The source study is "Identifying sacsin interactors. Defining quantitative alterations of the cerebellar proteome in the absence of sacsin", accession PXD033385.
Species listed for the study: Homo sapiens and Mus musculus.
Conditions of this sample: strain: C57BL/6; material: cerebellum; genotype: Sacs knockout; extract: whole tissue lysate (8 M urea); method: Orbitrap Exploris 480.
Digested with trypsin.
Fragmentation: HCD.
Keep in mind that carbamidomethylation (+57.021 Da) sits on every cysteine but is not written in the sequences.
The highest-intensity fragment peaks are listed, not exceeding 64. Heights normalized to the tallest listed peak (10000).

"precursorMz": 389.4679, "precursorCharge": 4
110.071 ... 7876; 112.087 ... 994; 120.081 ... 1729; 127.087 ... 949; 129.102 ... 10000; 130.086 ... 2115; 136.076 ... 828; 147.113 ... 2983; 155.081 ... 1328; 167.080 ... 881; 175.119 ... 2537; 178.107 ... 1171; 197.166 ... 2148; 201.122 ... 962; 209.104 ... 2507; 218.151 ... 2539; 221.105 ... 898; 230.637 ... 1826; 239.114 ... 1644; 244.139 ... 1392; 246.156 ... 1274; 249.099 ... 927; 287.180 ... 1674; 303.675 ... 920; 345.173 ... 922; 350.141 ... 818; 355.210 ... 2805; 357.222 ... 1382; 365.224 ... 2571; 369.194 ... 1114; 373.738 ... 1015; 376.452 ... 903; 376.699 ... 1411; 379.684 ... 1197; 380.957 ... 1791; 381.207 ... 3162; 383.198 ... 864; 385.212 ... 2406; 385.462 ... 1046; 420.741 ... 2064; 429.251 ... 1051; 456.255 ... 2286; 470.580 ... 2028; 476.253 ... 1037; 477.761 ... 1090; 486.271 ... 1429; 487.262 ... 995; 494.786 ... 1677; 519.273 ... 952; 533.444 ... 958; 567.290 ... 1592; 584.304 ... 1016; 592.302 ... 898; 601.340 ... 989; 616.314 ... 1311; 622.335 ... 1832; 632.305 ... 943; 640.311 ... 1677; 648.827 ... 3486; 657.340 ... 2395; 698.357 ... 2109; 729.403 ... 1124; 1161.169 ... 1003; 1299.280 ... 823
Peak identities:
| m/z | ion |
|---|---|
| 147.11 | y1 +K |
| 218.15 | y2 +A |
| 355.21 | y3 +H |
| 178.11 | y3^2 |
| 456.26 | y4 +T |
| 584.30 | y5 +Q |
| 698.36 | y6 +N |
| 657.34 | y11^2 |
| 476.25 | y12^3 +L |
| 365.22 | b6^2 |
| 429.25 | b7^2 +Q |
| 486.27 | b8^2 +N |
| 129.10 | y1-18 |
| 130.09 | y1-17 |
| 201.12 | y2-17 |
| 567.29 | y5-17 |
| 648.83 | y11-17^2 |
| 420.74 | b7-17^2 |
| 477.76 | b8-17^2 |
| 385.21 | prec-17^4 |
| 209.10 | int(HA) |
| 221.11 | int(TH-18) |
| 239.11 | int(TH) |
| 244.14 | int(SR) |
| 357.22 | int(LSR) |
| 110.07 | H immonium |
| 112.09 | R-17 immonium |
| 120.08 | F immonium |
| 385.46 | prec-17^4 M+1 |
First choice: KLSRPFQNQTHAK - 0.99
PTMs: none
Molecular formula: C68H111N23O19
Precursor mass error: -0.1 ppm
Intensity explained: 59%
Backbone bonds with an ion: 9 of 12
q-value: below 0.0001
Measured neutral mass: 1553.842 Da
Stretches of unproven order: S3-F6